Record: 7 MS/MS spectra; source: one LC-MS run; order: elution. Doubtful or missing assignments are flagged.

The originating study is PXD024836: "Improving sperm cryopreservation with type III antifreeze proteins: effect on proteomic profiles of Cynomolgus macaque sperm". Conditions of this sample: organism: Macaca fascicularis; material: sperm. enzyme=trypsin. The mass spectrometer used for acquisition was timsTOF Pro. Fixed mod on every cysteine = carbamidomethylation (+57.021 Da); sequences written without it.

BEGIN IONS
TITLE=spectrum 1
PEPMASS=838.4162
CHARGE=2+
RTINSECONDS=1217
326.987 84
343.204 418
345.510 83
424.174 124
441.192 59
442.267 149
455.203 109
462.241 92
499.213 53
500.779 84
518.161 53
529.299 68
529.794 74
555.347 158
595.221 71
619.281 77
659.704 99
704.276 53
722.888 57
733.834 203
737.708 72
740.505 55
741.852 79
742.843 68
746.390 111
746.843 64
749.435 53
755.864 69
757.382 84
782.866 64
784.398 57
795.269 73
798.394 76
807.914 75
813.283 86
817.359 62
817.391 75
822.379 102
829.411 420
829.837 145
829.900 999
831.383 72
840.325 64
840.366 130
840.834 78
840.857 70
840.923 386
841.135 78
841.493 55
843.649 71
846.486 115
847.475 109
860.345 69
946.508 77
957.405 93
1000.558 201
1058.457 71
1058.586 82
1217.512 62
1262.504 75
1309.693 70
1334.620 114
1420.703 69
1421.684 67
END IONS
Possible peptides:
- QQTTCGPGPGHLVPAR - likely
Neutral mass: 1674.818 Da
Peak identities:
* 343.20 = y_3
* 442.27 = y_4
* 555.35 = y_5
* 749.44 = y_7
* 846.49 = y_8
* 1000.56 = y_10
* 500.78 = y_10^2
* 529.30 = y_11^2
* 1217.51 = b_12-NH3
* 742.84 = b_15-NH3^2
* 829.41 = precursor-H2O^2
* 829.90 = precursor-NH3^2

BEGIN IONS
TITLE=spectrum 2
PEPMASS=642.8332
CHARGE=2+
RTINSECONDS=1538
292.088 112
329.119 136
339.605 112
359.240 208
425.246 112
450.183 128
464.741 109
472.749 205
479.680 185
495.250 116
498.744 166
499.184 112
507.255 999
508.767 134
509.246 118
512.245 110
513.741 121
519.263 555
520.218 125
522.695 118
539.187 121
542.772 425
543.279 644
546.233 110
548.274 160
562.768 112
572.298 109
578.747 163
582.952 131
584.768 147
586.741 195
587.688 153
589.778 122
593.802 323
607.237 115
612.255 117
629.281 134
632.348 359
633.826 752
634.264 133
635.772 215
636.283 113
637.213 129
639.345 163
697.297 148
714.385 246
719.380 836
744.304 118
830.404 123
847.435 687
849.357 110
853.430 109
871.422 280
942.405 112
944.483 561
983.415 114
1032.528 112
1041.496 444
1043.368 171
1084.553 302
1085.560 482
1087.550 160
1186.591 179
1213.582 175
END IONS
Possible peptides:
- VTAS[Dehydrated]PQSLCALR - very likely
Chemical formula: C54H93N17O17S | Precursor mass error: -10.7 ppm | Neutral mass: 1283.652 Da | Order not fixed by the main ion series: V1-T2, A10-R12
Peak identities:
* 359.24 = y_3
* 519.26 = y_4
* 632.35 = y_5
* 719.38 = y_6
* 847.44 = y_7
* 944.48 = y_8
* 472.75 = y_8^2
* 507.26 = y_9^2
* 1084.55 = y_10
* 542.77 = y_10^2
* 830.40 = y_7-NH3
* 498.74 = y_9-NH3^2
* 548.27 = b_6-H2O
* 636.28 = b_7-NH3
* 633.83 = precursor-H2O^2

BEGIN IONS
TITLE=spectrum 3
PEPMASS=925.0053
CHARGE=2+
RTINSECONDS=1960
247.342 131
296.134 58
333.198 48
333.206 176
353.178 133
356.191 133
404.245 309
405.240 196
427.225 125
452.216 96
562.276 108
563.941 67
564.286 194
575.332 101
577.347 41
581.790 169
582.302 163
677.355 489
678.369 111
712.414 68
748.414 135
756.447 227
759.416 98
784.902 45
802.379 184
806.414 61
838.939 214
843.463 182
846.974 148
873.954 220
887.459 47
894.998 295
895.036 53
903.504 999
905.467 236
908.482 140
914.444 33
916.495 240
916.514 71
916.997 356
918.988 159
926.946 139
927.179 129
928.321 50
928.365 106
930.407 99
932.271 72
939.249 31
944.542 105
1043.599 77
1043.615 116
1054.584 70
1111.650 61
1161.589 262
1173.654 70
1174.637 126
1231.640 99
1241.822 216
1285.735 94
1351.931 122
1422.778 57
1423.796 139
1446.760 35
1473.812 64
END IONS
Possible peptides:
- LNQAHLEVQQLK[Carbamyl]ASVK - toss-up
Neutral mass: 1847.996 Da
Peak identities:
* 333.21 = y_3
* 404.25 = y_4
* 944.54 = y_8
* 1043.62 = y_9
* 1285.74 = y_11
* 1422.78 = y_12
* 356.19 = b_3
* 427.23 = b_4
* 564.29 = b_5
* 677.36 = b_6
* 806.41 = b_7
* 905.47 = b_8
* 1161.59 = b_10
* 887.46 = b_8-H2O
* 843.46 = b_15-NH3^2
* 916.51 = precursor-NH3^2

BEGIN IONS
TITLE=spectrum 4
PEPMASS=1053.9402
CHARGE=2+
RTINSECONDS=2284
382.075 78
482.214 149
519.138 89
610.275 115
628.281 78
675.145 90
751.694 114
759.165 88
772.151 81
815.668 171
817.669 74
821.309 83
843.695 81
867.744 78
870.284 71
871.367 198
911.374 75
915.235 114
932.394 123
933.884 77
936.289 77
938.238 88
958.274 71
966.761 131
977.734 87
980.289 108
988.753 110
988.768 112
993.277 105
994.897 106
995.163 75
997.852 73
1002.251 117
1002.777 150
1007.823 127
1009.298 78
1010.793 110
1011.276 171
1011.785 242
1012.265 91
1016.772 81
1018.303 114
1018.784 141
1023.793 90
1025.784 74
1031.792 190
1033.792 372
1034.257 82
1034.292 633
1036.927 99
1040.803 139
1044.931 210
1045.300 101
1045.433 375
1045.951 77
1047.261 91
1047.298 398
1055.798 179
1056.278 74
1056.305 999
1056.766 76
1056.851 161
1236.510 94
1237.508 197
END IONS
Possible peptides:
- ENPQSLSDPNNYHEFCR - toss-up
Neutral mass: 2105.866 Da
Peak identities:
* 482.21 = y_3
* 911.37 = y_6
* 1236.51 = y_9
* 932.39 = y_15^2
* 871.37 = b_8
* 1044.93 = precursor-H2O^2
* 1045.43 = precursor-NH3^2

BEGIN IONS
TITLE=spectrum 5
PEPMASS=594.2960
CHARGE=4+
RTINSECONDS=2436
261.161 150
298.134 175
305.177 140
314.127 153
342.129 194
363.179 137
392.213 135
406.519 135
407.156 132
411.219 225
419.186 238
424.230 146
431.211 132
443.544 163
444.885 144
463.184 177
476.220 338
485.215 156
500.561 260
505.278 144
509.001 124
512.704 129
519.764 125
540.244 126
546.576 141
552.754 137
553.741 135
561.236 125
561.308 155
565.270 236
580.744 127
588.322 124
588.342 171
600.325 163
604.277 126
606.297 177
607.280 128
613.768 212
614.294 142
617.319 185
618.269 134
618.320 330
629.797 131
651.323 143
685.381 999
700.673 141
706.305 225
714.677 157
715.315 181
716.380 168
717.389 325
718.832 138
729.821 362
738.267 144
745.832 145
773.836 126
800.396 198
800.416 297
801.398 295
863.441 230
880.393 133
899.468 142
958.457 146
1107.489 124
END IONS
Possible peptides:
- FLT[Dehydrated]PGLTHTMEQHVDPEALQK - long shot
- FLTPGLTHT[Dehydrated]MEQHVDPEALQK - long shot
- FLTPGLT[Dehydrated]HTMEQHVDPEALQK - long shot
Localization is not certain.
Neutral mass: 2373.155 Da
Peak identities, assuming the first:
* 588.34 = y_5
* 685.38 = y_6
* 800.42 = y_7
* 899.47 = y_8
* 261.16 = b_2
* 958.46 = b_17^2
* 700.67 = b_19^3

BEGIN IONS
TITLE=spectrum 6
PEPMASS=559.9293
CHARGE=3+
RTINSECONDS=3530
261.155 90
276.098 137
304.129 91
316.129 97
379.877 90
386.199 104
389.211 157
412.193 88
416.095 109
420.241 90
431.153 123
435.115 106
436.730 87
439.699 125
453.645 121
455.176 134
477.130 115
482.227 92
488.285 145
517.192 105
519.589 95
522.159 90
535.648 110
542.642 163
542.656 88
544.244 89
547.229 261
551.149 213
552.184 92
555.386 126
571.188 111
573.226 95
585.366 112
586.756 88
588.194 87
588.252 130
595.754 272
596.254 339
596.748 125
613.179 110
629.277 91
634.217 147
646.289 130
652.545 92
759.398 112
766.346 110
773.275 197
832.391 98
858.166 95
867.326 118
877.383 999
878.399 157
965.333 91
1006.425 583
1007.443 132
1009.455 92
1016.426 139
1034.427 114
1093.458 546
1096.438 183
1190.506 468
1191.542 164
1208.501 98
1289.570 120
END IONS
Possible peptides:
- IFQVPSEMT[Dehydrated]EDIMR - long shot
- IFQVPSEMTED[Dehydrated]IMR - long shot
- IFQVPSEMTE[Dehydrated]DIMR - long shot
Localization is not certain.
Neutral mass: 1676.766 Da
Peak identities, assuming the first:
* 877.38 = y_7
* 1006.43 = y_8
* 1093.46 = y_9
* 547.23 = y_9^2
* 1190.51 = y_10
* 595.75 = y_10^2
* 1289.57 = y_11
* 261.16 = b_2
* 389.21 = b_3
* 488.29 = b_4
* 646.29 = y_5-NH3
* 586.76 = y_10-H2O^2
* 431.15 = int. SEMT[Dehydrated]
* 596.25 = y_10^2 iso1

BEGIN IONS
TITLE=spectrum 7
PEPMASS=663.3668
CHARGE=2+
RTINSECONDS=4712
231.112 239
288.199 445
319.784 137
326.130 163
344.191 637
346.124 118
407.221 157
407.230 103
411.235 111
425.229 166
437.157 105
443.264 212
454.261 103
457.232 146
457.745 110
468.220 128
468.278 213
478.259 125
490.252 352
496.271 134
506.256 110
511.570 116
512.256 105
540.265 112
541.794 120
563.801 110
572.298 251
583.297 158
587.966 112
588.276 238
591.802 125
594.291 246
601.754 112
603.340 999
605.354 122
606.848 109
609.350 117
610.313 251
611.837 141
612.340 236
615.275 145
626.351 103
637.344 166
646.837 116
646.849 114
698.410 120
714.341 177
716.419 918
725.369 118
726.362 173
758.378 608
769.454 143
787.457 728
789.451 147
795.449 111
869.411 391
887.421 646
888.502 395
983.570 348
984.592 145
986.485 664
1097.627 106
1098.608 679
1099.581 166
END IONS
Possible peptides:
- NID[Dehydrated]LTAIISDLR - long shot
- NIDLT[Dehydrated]AIISDLR - long shot
Localization is not certain.
Neutral mass: 1324.719 Da
Peak identities, assuming the first:
* 288.20 = y_2
* 490.25 = y_4
* 603.34 = y_5
* 716.42 = y_6
* 787.46 = y_7
* 888.50 = y_8
* 1098.61 = y_10
* 610.31 = b_6
* 698.41 = y_6-H2O
* 769.45 = y_7-H2O
* 983.57 = y_9-H2O